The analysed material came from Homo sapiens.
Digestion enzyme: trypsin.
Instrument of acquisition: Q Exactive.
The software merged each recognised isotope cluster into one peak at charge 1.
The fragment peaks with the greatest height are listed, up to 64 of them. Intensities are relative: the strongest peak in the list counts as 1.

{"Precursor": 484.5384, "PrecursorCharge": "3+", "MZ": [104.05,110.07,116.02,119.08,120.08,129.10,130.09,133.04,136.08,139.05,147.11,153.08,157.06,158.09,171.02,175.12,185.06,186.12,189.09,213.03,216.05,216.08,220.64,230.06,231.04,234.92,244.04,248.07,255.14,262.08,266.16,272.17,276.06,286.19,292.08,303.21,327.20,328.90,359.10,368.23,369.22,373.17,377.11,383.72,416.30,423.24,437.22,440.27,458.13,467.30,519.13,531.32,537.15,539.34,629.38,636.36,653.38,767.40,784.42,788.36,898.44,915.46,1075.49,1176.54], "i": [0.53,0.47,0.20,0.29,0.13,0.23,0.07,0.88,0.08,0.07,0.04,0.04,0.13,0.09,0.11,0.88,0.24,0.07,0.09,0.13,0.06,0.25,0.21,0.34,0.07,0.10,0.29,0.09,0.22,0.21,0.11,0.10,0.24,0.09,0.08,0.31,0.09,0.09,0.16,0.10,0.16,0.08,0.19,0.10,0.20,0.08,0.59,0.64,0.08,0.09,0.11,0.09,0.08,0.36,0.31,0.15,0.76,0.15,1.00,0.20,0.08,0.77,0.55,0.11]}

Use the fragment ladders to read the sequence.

Neutral precursor mass: 1450.593 Da, from m/z 484.5384 at charge 3+.

Start at 19.018 (water plus a proton) and follow the y series from the C-terminus:
y1 175.12: +156.10 = R
y2 303.21: +128.09 = K
y3 440.27: +137.06 = H
y4 539.34: +99.07 = V
y5 653.38: +114.04 = N
y6 784.42: +131.04 = M
y7 915.46: +131.04 = M
y8 1075.49: +160.03 = C(+57.02)
y9 1176.54: +101.05 = T
Difference between MH+ and the last y ion: 275.06 = a gap that could be C(+57.02) + D

Stepping through the b ions from the N-terminus, beginning from a proton (1.007):
b2 276.06: +275.05 = a gap that could be C(+57.02) + D
b3 377.11: +101.05 = T
b4 537.15: +160.04 = C(+57.02)

Reading, N- to C-terminus: <275.05>TC(cam)MMNVHKR (unresolved stretches are given as masses).

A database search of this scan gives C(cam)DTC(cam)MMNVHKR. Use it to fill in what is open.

275.05: C(cam)D, 275.058 by calculation
Total: 1450.594 Da calculated, 1450.593 Da from the precursor.

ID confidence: secure
Labelled peaks:
- 104.05: immonium M
- 110.07: immonium H
- 133.04: a1
- 158.09: y1-NH3
- 175.12: y1
- 220.64: y3(2+)
- 248.07: a2
- 262.08: TC(cam) internal
- 266.16: HK internal
- 276.06: b2
- 286.19: y2-NH3
- 292.08: C(cam)M internal
- 303.21: y2
- 327.20: y5(2+)
- 359.10: b3-H2O
- 377.11: b3
- 423.24: y3-NH3
- 440.27: y3
- 519.13: b4-H2O
- 537.15: b4
- 539.34: y4
- 636.36: y5-NH3
- 653.38: y5
- 767.40: y6-NH3
- 784.42: y6
- 898.44: y7-NH3
- 915.46: y7
- 1075.49: y8
- 1176.54: y9